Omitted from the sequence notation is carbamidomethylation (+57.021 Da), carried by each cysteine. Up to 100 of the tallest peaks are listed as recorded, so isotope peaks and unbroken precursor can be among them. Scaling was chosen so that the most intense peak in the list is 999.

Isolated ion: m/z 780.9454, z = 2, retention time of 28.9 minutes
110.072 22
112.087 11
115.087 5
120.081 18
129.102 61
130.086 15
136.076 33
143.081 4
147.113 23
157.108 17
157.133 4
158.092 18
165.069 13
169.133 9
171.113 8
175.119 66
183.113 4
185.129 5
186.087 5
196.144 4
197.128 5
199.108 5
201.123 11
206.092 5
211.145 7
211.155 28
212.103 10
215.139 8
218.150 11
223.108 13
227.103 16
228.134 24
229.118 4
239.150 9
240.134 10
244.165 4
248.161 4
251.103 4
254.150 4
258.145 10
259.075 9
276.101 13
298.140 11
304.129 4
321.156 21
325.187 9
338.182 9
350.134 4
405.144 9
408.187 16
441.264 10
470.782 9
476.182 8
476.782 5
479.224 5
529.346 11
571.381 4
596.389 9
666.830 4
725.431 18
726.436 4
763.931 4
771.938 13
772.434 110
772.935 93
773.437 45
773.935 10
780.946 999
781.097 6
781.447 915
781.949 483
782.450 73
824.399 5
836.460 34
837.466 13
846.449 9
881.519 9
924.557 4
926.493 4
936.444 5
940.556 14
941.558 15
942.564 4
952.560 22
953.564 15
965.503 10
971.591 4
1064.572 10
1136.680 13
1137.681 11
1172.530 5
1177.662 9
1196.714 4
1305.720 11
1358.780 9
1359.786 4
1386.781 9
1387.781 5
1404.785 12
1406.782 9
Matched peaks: 175.12 is y1, 338.18 is y2, 836.46 is y8, 965.50 is y9, 1064.57 is y10, 1177.66 is y11, 1305.72 is y12, 1404.79 is y13, 596.39 is b5, 725.43 is b6, 881.52 is b8, 441.26 is b8(2+), 952.56 is b9, 476.78 is b9(2+), 1136.68 is b11, 1386.78 is b13, 157.11 is y1-H2O, 158.09 is y1-NH3, 321.16 is y2-NH3, 408.19 is y3-NH3, 479.22 is y4-NH3, 239.15 is b2-NH3, 924.56 is a9, 1358.78 is a13, 771.94 is precursor-H2O(2+), 772.43 is precursor-NH3(2+), 780.95 is precursor(2+), 157.13 is internal AL-CO, 171.11 is internal VA, 185.13 is internal AL, 201.12 is internal VE-CO, 223.11 is internal SY-CO, 228.13 is internal VQ, 229.12 is internal VE, 251.10 is internal SY, 112.09 is R-NH3 immonium, 136.08 is Y immonium, 726.44 is b6 13C, 772.94 is precursor-NH3(2+) 13C, 773.44 is precursor-NH3(2+) 13C2, 773.94 is precursor-NH3(2+) 13C3, 781.45 is precursor(2+) 13C, 781.95 is precursor(2+) 13C2, 782.45 is precursor(2+) 13C3, 837.47 is y8 13C, 953.56 is b9 13C, 1137.68 is b11 13C, 1359.79 is a13 13C, 1387.78 is b13 13C
Candidate: RVQLVEGVALASYR
How sure: very strong
Modifications: none; Chemical formula: C69H117N21O20; Monoisotopic mass: 1559.8784 Da; Share of listed intensity explained: 87%; Cleavages seen: 11 of 13

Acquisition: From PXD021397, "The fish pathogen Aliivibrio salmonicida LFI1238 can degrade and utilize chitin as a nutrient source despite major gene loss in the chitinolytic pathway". Sample: Aliivibrio salmonicida LFI1238. Experimental condition: strain: LFI1238; medium: minimal medium with 1% beta-chitin as sole carbon source; time: mid-exponential phase. The proteins underwent trypsin digestion. The measurements used Q Exactive as the mass spectrometer and HCD for fragmentation.